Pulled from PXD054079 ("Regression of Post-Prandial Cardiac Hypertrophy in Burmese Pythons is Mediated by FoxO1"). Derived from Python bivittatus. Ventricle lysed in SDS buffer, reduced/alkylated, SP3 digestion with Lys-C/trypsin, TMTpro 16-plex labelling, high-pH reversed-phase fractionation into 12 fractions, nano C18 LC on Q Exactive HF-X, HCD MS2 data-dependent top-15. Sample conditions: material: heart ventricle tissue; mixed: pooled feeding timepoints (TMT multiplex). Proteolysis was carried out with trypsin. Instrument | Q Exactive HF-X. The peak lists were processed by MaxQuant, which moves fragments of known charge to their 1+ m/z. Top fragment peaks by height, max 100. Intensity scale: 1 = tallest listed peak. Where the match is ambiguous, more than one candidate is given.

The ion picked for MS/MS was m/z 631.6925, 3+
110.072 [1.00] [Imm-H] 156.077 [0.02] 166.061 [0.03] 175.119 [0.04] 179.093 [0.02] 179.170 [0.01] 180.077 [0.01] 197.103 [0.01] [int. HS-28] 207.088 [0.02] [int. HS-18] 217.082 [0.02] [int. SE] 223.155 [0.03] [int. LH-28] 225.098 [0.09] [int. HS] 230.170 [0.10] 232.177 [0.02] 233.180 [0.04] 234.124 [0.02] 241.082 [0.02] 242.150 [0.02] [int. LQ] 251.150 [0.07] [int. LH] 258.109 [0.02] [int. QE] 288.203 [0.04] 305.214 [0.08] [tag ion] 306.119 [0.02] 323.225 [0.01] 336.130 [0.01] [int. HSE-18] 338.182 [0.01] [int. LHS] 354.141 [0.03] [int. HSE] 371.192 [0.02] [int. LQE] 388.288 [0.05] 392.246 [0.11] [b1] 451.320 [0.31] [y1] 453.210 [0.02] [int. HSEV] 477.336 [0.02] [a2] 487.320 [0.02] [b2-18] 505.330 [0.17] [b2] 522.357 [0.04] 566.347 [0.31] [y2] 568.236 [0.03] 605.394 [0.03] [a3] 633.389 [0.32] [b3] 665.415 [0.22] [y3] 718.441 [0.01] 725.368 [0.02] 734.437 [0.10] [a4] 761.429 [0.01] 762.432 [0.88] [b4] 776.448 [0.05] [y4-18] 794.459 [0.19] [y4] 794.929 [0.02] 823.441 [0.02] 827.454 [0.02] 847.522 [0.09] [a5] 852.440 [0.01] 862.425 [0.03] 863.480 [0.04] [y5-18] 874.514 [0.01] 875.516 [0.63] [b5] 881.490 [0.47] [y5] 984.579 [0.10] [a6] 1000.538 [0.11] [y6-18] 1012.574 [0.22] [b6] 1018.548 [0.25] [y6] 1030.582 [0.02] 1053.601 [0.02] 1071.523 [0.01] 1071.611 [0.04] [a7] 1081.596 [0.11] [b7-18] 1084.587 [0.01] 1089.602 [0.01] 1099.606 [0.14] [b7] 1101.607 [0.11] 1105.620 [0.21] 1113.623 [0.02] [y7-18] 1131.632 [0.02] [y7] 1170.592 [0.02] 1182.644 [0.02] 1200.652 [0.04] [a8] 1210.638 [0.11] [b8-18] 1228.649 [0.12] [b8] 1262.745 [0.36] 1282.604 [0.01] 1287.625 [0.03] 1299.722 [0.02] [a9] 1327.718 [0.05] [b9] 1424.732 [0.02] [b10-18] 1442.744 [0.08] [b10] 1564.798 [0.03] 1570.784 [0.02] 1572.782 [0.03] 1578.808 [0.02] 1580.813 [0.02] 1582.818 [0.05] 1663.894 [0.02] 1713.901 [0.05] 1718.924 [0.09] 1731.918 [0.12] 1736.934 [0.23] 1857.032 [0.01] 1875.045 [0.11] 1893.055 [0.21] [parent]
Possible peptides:
#1 (tmtpro)-SLQELHSEVDK(tmtpro) - 99%
Modified residues: a TMTpro tag on the N-terminus and a TMTpro tag on K11 | Calculated monoisotopic mass: 1892.0500 Da | Share of listed intensity explained: 76% | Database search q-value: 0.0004